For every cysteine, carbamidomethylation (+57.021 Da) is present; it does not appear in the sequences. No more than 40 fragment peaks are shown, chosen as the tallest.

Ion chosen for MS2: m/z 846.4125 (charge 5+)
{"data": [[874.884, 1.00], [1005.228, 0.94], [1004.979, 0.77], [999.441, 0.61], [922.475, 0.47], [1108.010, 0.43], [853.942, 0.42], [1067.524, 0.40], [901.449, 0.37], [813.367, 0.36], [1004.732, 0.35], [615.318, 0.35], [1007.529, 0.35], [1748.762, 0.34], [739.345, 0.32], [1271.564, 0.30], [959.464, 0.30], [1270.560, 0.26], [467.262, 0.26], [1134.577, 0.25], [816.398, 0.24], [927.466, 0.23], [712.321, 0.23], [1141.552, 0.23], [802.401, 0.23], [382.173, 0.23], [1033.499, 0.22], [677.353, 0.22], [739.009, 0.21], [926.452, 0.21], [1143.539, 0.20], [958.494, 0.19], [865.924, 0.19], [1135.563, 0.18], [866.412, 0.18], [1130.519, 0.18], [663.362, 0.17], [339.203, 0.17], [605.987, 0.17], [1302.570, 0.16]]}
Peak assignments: y14(2+) = 874.884, b20(2+) = 922.475, y18(2+) = 1108.010, b19(2+) = 853.942, b20(3+) = 615.318, b22(2+) = 1007.529, y14 = 1748.762, y18(3+) iso1 = 739.345, int. PQLQ = 467.262, b14(2+) = 677.353, y18(3+) = 739.009, y19(2+) = 1143.539, y8 = 1130.519, int. PQL = 339.203, y10 = 1302.570
Sequences that fit:
- VLGGQERPGPGPAHPGGAAHVAPQLQPPDHGDWTYEEQFK (confidence 60%)
Observed mass: 4227.026 Da

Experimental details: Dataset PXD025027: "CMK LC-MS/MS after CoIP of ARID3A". The sample originates from Homo sapiens. Recorded for this sample: strain: CMK; health: myeloid leukemia of Down syndrome (cell line); extract: anti-ARID3A pull-down. Digest: trypsin. Which instrument and fragmentation? Q Exactive HF and HCD.